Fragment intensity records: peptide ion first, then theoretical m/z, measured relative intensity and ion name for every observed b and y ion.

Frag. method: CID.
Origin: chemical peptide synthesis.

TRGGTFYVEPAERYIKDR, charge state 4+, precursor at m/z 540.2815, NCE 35
-----
m/z 158.092, int 5, ann b3 2+
m/z 175.119, int 69, ann y1
m/z 232.134, int 6, ann y5 3+
m/z 237.127, int 5, ann b5 2+
m/z 258.156, int 10, ann b2
m/z 266.166, int 6, ann y4 2+
m/z 284.168, int 22, ann y6 3+
m/z 290.146, int 24, ann y2
m/z 310.661, int 16, ann b6 2+
m/z 315.178, int 21, ann b3
m/z 327.182, int 21, ann y7 3+
m/z 372.199, int 19, ann b4
m/z 383.212, int 430, ann y9 3+
m/z 392.193, int 123, ann b7 2+
m/z 418.241, int 36, ann y3
m/z 426.226, int 66, ann y10 3+
m/z 441.727, int 104, ann b8 2+
m/z 459.249, int 118, ann y11 3+
m/z 473.247, int 79, ann b5
m/z 490.270, int 74, ann y7 2+
m/z 506.248, int 181, ann b9 2+
m/z 513.604, int 270, ann y12 3+
m/z 525.788, int 201, ann y8 2+
m/z 531.325, int 225, ann y4
m/z 543.267, int 5, ann b14 3+
m/z 554.775, int 27, ann b10 2+
m/z 562.626, int 36, ann y13 3+
m/z 574.315, int 999, ann y9 2+
m/z 590.293, int 27, ann b11 2+
m/z 596.309, int 60, ann y14 3+
m/z 615.316, int 59, ann y15 3+
m/z 620.315, int 271, ann b6
m/z 623.660, int 99, ann b16 3+
m/z 634.323, int 48, ann y16 3+
m/z 638.836, int 510, ann y10 2+
m/z 662.002, int 204, ann b17 3+
m/z 686.357, int 116, ann y17 3+
m/z 688.370, int 420, ann y11 2+
m/z 694.388, int 33, ann y5
m/z 732.865, int 50, ann b13 2+
m/z 769.902, int 132, ann y12 2+
m/z 783.378, int 280, ann b7
m/z 843.436, int 9, ann y13 2+
m/z 850.489, int 10, ann y6
m/z 870.939, int 6, ann b15 2+
m/z 882.447, int 89, ann b8
m/z 922.471, int 4, ann y15 2+
m/z 979.532, int 3, ann y7
m/z 992.500, int 1, ann b17 2+
m/z 1011.489, int 40, ann b9
m/z 1029.032, int 1, ann y17 2+
m/z 1108.542, int 1, ann b10
m/z 1308.622, int 2, ann b12
-----

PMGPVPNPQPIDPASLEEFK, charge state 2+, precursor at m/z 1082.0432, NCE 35
-----
m/z 383.175, int 6, ann b4
m/z 423.224, int 16, ann y3
m/z 482.243, int 181, ann b5
m/z 552.266, int 32, ann y4
m/z 579.296, int 16, ann b6
m/z 623.322, int 5, ann y11 2+
m/z 665.350, int 43, ann y5
m/z 687.351, int 2, ann y12 2+
m/z 693.339, int 113, ann b7
m/z 735.877, int 59, ann y13 2+
m/z 752.383, int 46, ann y6
m/z 790.392, int 11, ann b8
m/z 792.899, int 13, ann y14 2+
m/z 823.420, int 20, ann y7
m/z 841.425, int 194, ann y15 2+
m/z 890.959, int 17, ann y16 2+
m/z 918.450, int 162, ann b9
m/z 920.472, int 999, ann y8
m/z 939.486, int 43, ann y17 2+
m/z 967.997, int 270, ann y18 2+
m/z 1015.503, int 56, ann b10
m/z 1033.517, int 15, ann y19 2+
m/z 1035.499, int 111, ann y9
m/z 1128.587, int 76, ann b11
m/z 1148.583, int 9, ann y10
m/z 1243.614, int 690, ann b12
m/z 1245.636, int 436, ann y11
m/z 1340.667, int 2, ann b13
m/z 1373.695, int 6, ann y12
m/z 1411.704, int 43, ann b14
m/z 1470.747, int 378, ann y13
m/z 1498.736, int 21, ann b15
m/z 1584.790, int 22, ann y14
m/z 1611.820, int 24, ann b16
m/z 1681.843, int 481, ann y15
m/z 1740.863, int 30, ann b17
m/z 1780.912, int 5, ann y16
m/z 1869.905, int 52, ann b18
m/z 1877.964, int 3, ann y17
m/z 1934.986, int 3, ann y18
-----

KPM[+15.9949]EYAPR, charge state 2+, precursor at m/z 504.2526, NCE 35
-----
m/z 175.119, int 24, ann y1
m/z 226.155, int 83, ann b2
m/z 272.172, int 52, ann y2
m/z 318.161, int 1, ann y5 2+
m/z 333.152, int 1, ann b5 2+
m/z 343.209, int 57, ann y3
m/z 373.190, int 13, ann b3
m/z 391.679, int 35, ann y6 2+
m/z 417.197, int 2, ann b7 2+
m/z 440.205, int 999, ann y7 2+
m/z 506.272, int 49, ann y4
m/z 635.315, int 248, ann y5
m/z 665.296, int 14, ann b5
m/z 736.333, int 69, ann b6
m/z 782.350, int 156, ann y6
m/z 833.386, int 14, ann b7
m/z 879.403, int 333, ann y7
-----

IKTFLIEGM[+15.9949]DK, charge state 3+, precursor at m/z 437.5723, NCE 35
-----
m/z 147.113, int 10, ann y1
m/z 172.121, int 1, ann b3 2+
m/z 205.091, int 3, ann y3 2+
m/z 233.602, int 17, ann y4 2+
m/z 242.186, int 28, ann b2
m/z 262.140, int 20, ann y2
m/z 298.123, int 103, ann y5 2+
m/z 302.197, int 115, ann b5 2+
m/z 343.234, int 16, ann b3
m/z 354.665, int 351, ann y6 2+
m/z 358.739, int 512, ann b6 2+
m/z 409.175, int 101, ann y3
m/z 411.207, int 32, ann y7 2+
m/z 423.260, int 225, ann b7 2+
m/z 466.197, int 418, ann y4
m/z 484.742, int 14, ann y8 2+
m/z 490.302, int 24, ann b4
m/z 525.289, int 22, ann b9 2+
m/z 535.265, int 102, ann y9 2+
m/z 582.802, int 16, ann b10 2+
m/z 595.239, int 999, ann y5
m/z 599.313, int 154, ann y10 2+
m/z 603.386, int 474, ann b5
m/z 708.323, int 129, ann y6
m/z 716.471, int 146, ann b6
m/z 821.407, int 10, ann y7
m/z 845.513, int 4, ann b7
m/z 1069.523, int 1, ann y9
-----

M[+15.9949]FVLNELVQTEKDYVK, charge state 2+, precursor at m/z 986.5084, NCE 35
-----
m/z 295.111, int 109, ann b2
m/z 394.180, int 616, ann b3
m/z 409.245, int 288, ann y3
m/z 507.264, int 146, ann b4
m/z 524.271, int 355, ann y4
m/z 555.295, int 14, ann y9 2+
m/z 611.838, int 12, ann y10 2+
m/z 621.307, int 78, ann b5
m/z 652.366, int 450, ann y5
m/z 676.359, int 25, ann y11 2+
m/z 724.876, int 40, ann b12 2+
m/z 733.380, int 285, ann y12 2+
m/z 750.349, int 333, ann b6
m/z 781.409, int 291, ann y6
m/z 782.390, int 522, ann b13 2+
m/z 789.922, int 460, ann y13 2+
m/z 839.457, int 509, ann y14 2+
m/z 863.433, int 253, ann b7
m/z 863.921, int 253, ann b14 2+
m/z 882.457, int 777, ann y7
m/z 912.991, int 124, ann y15 2+
m/z 913.456, int 153, ann b15 2+
m/z 962.502, int 262, ann b8
m/z 1010.515, int 606, ann y8
m/z 1090.560, int 125, ann b9
m/z 1109.584, int 999, ann y9
m/z 1191.608, int 80, ann b10
m/z 1222.668, int 812, ann y10
m/z 1320.650, int 125, ann b11
m/z 1351.710, int 410, ann y11
m/z 1448.745, int 147, ann b12
m/z 1465.753, int 764, ann y12
m/z 1563.772, int 305, ann b13
m/z 1578.837, int 522, ann y13
m/z 1677.906, int 81, ann y14
m/z 1726.836, int 142, ann b14
m/z 1824.974, int 7, ann y15
m/z 1825.904, int 124, ann b15
-----

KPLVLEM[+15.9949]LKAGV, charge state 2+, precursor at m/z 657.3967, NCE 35
-----
m/z 226.155, int 130, ann b2
m/z 246.145, int 53, ann y3
m/z 339.239, int 107, ann b3
m/z 374.240, int 205, ann y4
m/z 382.205, int 26, ann y7 2+
m/z 414.238, int 29, ann b7 2+
m/z 438.307, int 450, ann b4
m/z 470.780, int 42, ann b8 2+
m/z 487.324, int 118, ann y5
m/z 488.281, int 55, ann y9 2+
m/z 534.828, int 444, ann b9 2+
m/z 544.823, int 25, ann y10 2+
m/z 551.392, int 300, ann b5
m/z 570.346, int 999, ann b10 2+
m/z 593.349, int 334, ann y11 2+
m/z 598.857, int 469, ann b11 2+
m/z 634.359, int 388, ann y6
m/z 680.434, int 237, ann b6
m/z 763.402, int 323, ann y7
m/z 827.470, int 172, ann b7
m/z 876.486, int 749, ann y8
m/z 940.554, int 895, ann b8
m/z 975.554, int 333, ann y9
m/z 1068.649, int 281, ann b9
m/z 1088.638, int 227, ann y10
m/z 1139.686, int 15, ann b10
m/z 1185.691, int 277, ann y11
m/z 1196.707, int 8, ann b11
-----

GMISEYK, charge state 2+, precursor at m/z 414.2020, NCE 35
-----
m/z 147.113, int 9, ann y1
m/z 189.069, int 258, ann b2
m/z 302.153, int 155, ann b3
m/z 310.176, int 58, ann y2
m/z 320.171, int 105, ann y5 2+
m/z 385.691, int 21, ann y6 2+
m/z 389.185, int 28, ann b4
m/z 439.219, int 38, ann y3
m/z 518.228, int 24, ann b5
m/z 526.251, int 537, ann y4
m/z 639.335, int 999, ann y5
m/z 681.291, int 20, ann b6
m/z 770.375, int 1, ann y6
-----

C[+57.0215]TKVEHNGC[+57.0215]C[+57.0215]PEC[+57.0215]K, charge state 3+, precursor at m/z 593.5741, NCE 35
-----
m/z 245.128, int 16, ann b4 2+
m/z 262.086, int 91, ann b2
m/z 267.123, int 59, ann y4 2+
m/z 307.143, int 695, ann y2
m/z 347.138, int 33, ann y5 2+
m/z 378.179, int 281, ann b6 2+
m/z 427.154, int 428, ann y6 2+
m/z 435.200, int 618, ann b7 2+
m/z 436.186, int 244, ann y3
m/z 455.664, int 158, ann y7 2+
m/z 533.239, int 999, ann y4
m/z 581.215, int 214, ann y9 2+
m/z 618.292, int 126, ann b5
m/z 693.269, int 662, ann y5
m/z 736.789, int 53, ann b12 2+
m/z 755.350, int 494, ann b6
m/z 853.300, int 335, ann y6
m/z 910.322, int 762, ann y7
m/z 1024.365, int 53, ann y8
-----

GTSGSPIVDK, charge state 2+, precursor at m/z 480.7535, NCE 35
-----
m/z 147.113, int 20, ann y1
m/z 159.076, int 215, ann b2
m/z 246.108, int 15, ann b3
m/z 262.140, int 182, ann y2
m/z 286.176, int 7, ann y5 2+
m/z 303.130, int 38, ann b4
m/z 358.203, int 1, ann y7 2+
m/z 361.208, int 74, ann y3
m/z 390.162, int 138, ann b5
m/z 401.719, int 439, ann y8 2+
m/z 452.243, int 34, ann y9 2+
m/z 474.292, int 17, ann y4
m/z 571.345, int 411, ann y5
m/z 600.299, int 47, ann b7
m/z 658.377, int 147, ann y6
m/z 699.367, int 144, ann b8
m/z 715.398, int 271, ann y7
m/z 802.430, int 999, ann y8
m/z 814.394, int 56, ann b9
-----

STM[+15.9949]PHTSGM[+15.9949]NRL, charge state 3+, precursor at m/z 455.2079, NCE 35
-----
m/z 132.102, int 1, ann y1
m/z 189.087, int 190, ann b2
m/z 275.144, int 3, ann y4 2+
m/z 285.621, int 4, ann b5 2+
m/z 288.203, int 2, ann y2
m/z 303.655, int 7, ann y5 2+
m/z 336.122, int 59, ann b3
m/z 336.145, int 59, ann b6 2+
m/z 347.171, int 9, ann y6 2+
m/z 379.661, int 13, ann b7 2+
m/z 397.695, int 98, ann y7 2+
m/z 402.246, int 17, ann y3
m/z 408.171, int 10, ann b8 2+
m/z 433.175, int 3, ann b4
m/z 466.224, int 247, ann y8 2+
m/z 481.689, int 4, ann b9 2+
m/z 514.751, int 640, ann y9 2+
m/z 538.710, int 1, ann b10 2+
m/z 549.281, int 8, ann y4
m/z 570.234, int 44, ann b5
m/z 588.268, int 999, ann y10 2+
m/z 606.303, int 39, ann y5
m/z 616.761, int 5, ann b11 2+
m/z 638.792, int 77, ann y11 2+
m/z 671.282, int 4, ann b6
m/z 693.335, int 36, ann y6
m/z 758.314, int 2, ann b7
m/z 794.383, int 23, ann y7
m/z 815.335, int 1, ann b8
m/z 931.441, int 4, ann y8
-----

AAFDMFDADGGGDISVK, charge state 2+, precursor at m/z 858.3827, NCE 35
-----
m/z 246.181, int 23, ann y2
m/z 290.150, int 18, ann b3
m/z 333.213, int 304, ann y3
m/z 405.177, int 94, ann b4
m/z 446.297, int 131, ann y4
m/z 459.730, int 11, ann y10 2+
m/z 536.217, int 282, ann b5
m/z 561.324, int 71, ann y5
m/z 590.778, int 16, ann y12 2+
m/z 618.346, int 179, ann y6
m/z 656.298, int 85, ann y13 2+
m/z 675.367, int 222, ann y7
m/z 683.286, int 382, ann b6
m/z 713.811, int 33, ann y14 2+
m/z 732.389, int 756, ann y8
m/z 787.346, int 429, ann y15 2+
m/z 798.313, int 336, ann b7
m/z 847.416, int 617, ann y9
m/z 869.350, int 140, ann b8
m/z 918.453, int 497, ann y10
m/z 984.377, int 429, ann b9
m/z 1033.480, int 999, ann y11
m/z 1041.398, int 110, ann b10
m/z 1098.420, int 116, ann b11
m/z 1155.441, int 71, ann b12
m/z 1180.548, int 930, ann y12
m/z 1270.468, int 158, ann b13
m/z 1311.589, int 218, ann y13
m/z 1383.552, int 468, ann b14
m/z 1426.615, int 172, ann y14
m/z 1470.584, int 103, ann b15
m/z 1569.653, int 155, ann b16
m/z 1573.684, int 16, ann y15
-----

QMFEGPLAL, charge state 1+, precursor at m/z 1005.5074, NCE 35
-----
m/z 407.175, int 12, ann b3
m/z 413.276, int 100, ann y4
m/z 470.297, int 103, ann y5
m/z 536.217, int 62, ann b4
m/z 593.239, int 60, ann b5
m/z 599.340, int 180, ann y6
m/z 690.292, int 25, ann b6
m/z 746.408, int 260, ann y7
m/z 803.376, int 155, ann b7
m/z 874.413, int 999, ann b8
m/z 877.449, int 5, ann y8
-----